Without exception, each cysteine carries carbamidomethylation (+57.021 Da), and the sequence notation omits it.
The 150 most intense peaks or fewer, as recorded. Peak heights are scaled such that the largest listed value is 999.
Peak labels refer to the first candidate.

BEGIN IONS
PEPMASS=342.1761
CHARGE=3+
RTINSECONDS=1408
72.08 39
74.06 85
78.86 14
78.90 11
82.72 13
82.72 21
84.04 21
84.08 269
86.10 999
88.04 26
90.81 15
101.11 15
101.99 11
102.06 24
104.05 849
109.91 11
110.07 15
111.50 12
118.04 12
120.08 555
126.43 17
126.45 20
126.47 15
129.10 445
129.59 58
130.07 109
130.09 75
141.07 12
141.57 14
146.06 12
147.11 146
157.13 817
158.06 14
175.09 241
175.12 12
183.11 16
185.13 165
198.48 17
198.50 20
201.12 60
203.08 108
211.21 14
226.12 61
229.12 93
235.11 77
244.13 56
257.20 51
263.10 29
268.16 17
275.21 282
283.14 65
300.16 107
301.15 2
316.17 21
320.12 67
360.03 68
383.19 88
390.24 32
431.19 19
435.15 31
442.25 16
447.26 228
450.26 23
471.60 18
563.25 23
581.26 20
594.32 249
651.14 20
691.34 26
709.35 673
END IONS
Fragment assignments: 147.11 (y1 +K); 74.06 (y1²⁺); 275.21 (y2 +K); 390.24 (y3 +D); 447.26 (y4 +G); 594.32 (y5 +F); 709.35 (y6 +D); 203.08 (b2 +MA); 316.17 (b3 +I); 431.19 (b4 +D); 129.10 (y1-H2O); 130.09 (y1-NH3); 257.20 (y2-H2O); 129.59 (y2-NH3²⁺); 691.34 (y6-H2O); 175.09 (a2); 157.13 (int. AI-CO); 185.13 (int. AI); 201.12 (int. ID-CO); 229.12 (int. ID); 235.11 (int. DF-CO); 244.13 (int. DK); 263.10 (int. DF); 300.16 (int. AID); 301.15 (int. GDK); 320.12 (int. DFG); 435.15 (int. DFGD); 84.08 (immonium K-NH3); 86.10 (immonium L/I); 88.04 (immonium D); 101.11 (immonium K); 104.05 (immonium M); 120.08 (immonium F)
Proposed peptide: MAIDFGDKK
Match probability: 0.99
Modifications: none; Molecular formula: C45H73N11O14S; Mass error: +0.5 ppm; Bonds covered: 7 of 8; Precursor neutral mass: 1023.506 Da; Order taken from the database: M1-A2

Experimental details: Taxonomy: Sordaria macrospora. Experimental condition: strain: R19027 (wild type); genotype: wild type; genome: PRJNA391581; material: mycelium; time: 7 days; medium: BMM liquid medium; method: trypsin digestion, pH 8. The digestion used trypsin.